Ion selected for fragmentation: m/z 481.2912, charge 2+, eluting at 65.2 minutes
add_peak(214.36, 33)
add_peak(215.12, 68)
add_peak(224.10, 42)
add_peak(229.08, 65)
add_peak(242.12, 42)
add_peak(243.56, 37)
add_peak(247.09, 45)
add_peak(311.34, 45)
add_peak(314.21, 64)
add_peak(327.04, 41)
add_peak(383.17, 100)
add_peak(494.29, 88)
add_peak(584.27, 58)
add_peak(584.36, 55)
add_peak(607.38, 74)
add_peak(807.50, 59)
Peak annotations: y3 at 494.29, y4 at 607.38, int. SLI at 314.21, y6 at 807.50, b3 at 242.12, b3-18 at 224.10
Proposed sequence: GPSLIK(lac)FK
Chance of being right: 80%
Close rivals: GPSLIKFK(lac) (10%)
The doubt is over which residue is modified.
Observed mass: 960.568 Da

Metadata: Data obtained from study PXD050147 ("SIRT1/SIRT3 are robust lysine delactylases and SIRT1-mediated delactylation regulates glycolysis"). Organism of origin: Homo sapiens. Experimental condition: strain: HepG2; material: cells; health: hepatoblastoma; genotype: SIRT1 knockout; extract: lysine lactylation peptide enrichment (pan anti-Kla). Proteins were proteolysed with trypsin. Instrument and fragmentation method: Q Exactive HF, HCD.